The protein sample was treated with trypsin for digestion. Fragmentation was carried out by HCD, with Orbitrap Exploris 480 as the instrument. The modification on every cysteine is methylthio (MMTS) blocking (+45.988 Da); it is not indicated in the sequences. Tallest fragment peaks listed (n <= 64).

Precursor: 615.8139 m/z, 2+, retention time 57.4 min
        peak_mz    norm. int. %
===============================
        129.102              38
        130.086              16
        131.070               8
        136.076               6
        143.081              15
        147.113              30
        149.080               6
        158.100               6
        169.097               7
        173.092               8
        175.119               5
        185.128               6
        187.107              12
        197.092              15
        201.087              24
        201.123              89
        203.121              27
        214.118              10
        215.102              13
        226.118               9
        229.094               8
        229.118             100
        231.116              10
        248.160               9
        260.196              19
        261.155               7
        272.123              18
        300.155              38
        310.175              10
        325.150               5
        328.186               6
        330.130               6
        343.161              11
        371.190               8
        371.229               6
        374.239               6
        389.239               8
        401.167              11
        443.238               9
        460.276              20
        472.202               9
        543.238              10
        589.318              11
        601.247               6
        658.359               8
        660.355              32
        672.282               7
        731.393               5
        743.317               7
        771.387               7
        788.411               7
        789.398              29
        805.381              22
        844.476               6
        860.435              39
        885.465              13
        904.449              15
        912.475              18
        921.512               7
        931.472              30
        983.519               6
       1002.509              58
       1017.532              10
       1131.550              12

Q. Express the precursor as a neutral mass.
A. M = (m/z − 1.00728) × 2 = 1229.613 Da.

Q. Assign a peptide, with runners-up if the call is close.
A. VEAAAEAEAELK
Confidence: near certain
Other candidates: none

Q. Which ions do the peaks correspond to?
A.
129.102 y1-H2O+
130.086 y1-NH3+
143.081 internal AA
147.113 y1+
173.092 internal EA-CO
201.087 internal EA
201.123 a2+
214.118 internal AAA
229.118 b2+
260.196 y2+
272.123 internal EAA
300.155 b3+
330.130 internal EAE
343.161 internal EAAA
371.190 b4+
371.229 y3-H2O+
389.239 y3+
401.167 internal AEAE
460.276 y4+
589.318 y5+
660.355 y6+
771.387 y7-H2O+
789.398 y7+
860.435 y8+
931.472 y9+
1002.509 y10+
1131.550 y11+